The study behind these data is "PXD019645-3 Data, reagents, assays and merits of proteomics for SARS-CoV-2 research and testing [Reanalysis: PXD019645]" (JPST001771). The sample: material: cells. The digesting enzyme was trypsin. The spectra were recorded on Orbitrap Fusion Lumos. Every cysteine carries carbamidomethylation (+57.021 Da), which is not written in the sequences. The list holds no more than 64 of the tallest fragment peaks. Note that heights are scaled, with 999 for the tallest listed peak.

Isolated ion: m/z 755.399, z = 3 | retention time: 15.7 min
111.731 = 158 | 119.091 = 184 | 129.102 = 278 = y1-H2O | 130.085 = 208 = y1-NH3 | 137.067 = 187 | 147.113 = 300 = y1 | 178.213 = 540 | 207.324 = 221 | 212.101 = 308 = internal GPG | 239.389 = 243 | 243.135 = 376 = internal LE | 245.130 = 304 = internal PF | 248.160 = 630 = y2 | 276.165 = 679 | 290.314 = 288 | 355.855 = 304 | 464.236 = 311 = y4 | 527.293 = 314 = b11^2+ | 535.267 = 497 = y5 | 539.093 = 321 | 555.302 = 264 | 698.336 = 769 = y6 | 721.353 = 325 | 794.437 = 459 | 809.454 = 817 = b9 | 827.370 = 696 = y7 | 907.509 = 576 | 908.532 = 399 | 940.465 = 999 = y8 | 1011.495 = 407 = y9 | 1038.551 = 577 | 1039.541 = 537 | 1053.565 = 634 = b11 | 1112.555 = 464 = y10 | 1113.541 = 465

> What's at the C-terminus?
Lysine (K).

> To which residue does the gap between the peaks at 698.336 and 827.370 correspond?
Spacing 129.034 -> glutamate (E), residue mass 129.043.

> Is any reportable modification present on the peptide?
No modifications to list.

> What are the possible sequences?
* KDGLALGPGPFVTALEYATDTK (0.99)